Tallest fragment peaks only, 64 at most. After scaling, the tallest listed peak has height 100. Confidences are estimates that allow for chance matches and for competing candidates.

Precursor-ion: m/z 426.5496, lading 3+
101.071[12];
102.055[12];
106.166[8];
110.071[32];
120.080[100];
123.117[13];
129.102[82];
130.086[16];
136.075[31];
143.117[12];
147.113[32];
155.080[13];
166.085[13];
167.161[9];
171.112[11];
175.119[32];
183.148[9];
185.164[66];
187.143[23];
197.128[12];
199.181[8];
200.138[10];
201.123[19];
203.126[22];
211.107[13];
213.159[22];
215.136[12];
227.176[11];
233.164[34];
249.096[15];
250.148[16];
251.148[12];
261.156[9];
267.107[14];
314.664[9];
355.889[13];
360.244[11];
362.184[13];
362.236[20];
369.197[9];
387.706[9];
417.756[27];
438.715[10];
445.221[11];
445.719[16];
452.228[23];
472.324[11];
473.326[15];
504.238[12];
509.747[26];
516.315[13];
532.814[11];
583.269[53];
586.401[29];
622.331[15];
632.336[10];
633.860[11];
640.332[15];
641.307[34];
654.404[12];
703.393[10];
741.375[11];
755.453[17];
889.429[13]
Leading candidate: KVC(+57.02)LC(+57.02)IENGGK (high)
PTMs: carbamidomethylation on C3 and carbamidomethylation on C5
Intensity explained: 18%
Order taken from the database: K1-C3, C5-I6
Identified fragments: y1+ 147.113 | y3+ 261.156 | y5+ 504.238 | y8++ 445.719 | b4++ 251.148 | b6++ 387.706 | b7++ 452.228 | y1-H2O+ 129.102 | y1-NH3+ 130.086 | immonium E 102.055

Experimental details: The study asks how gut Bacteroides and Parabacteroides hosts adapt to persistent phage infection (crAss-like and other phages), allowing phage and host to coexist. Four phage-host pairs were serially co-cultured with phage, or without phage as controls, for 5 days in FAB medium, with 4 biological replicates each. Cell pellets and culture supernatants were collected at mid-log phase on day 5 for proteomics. Enzymatic digestion was performed using trypsin. Instrument: Orbitrap Exploris 480, HCD.